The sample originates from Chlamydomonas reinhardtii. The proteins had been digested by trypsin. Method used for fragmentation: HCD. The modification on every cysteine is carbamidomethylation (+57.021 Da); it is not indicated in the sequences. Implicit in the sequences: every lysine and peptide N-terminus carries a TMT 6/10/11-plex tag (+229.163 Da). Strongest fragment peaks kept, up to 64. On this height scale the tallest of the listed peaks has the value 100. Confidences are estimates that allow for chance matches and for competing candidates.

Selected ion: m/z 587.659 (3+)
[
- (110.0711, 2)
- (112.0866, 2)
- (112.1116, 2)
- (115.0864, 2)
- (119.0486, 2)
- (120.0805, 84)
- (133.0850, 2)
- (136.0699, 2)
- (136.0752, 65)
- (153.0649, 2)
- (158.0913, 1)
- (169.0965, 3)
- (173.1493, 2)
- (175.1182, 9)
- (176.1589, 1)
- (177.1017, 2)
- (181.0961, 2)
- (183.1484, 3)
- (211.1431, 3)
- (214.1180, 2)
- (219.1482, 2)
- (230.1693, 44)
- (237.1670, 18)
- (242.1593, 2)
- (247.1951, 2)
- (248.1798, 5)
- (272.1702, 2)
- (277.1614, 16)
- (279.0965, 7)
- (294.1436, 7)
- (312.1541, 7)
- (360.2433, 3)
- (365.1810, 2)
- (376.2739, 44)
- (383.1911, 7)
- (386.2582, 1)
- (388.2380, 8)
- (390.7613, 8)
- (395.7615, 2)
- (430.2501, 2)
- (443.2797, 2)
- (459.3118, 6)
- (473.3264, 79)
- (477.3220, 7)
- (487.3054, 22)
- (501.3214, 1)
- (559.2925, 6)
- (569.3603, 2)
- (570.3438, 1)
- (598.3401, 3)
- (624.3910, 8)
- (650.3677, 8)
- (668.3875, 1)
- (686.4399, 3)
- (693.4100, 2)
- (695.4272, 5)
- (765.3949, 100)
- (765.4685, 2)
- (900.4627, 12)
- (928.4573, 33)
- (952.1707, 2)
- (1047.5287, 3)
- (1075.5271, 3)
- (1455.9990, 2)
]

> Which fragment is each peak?
376.2739,y1
473.3264,y2
237.1670,y2^2
686.4399,y4
388.2380,b2
487.3054,b3
650.3677,b4
765.3949,b5
928.4573,b6
1075.5271,b7
569.3603,y3-H2O
570.3438,y3-NH3
360.2433,a2
459.3118,a3
900.4627,a6
1047.5287,a7
214.1180,internal VN
279.0965,internal YD
120.0805,imm F
136.0752,imm Y
230.1693,cleaved tag

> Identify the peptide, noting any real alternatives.
  GTVYDYFVNPK - near certain

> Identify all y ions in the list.
y1, y2 and y4.

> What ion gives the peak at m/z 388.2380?
At m/z 388.2380: b2, corresponding to the first 2 residues (GT), charge 1+.

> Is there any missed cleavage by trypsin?
No, none.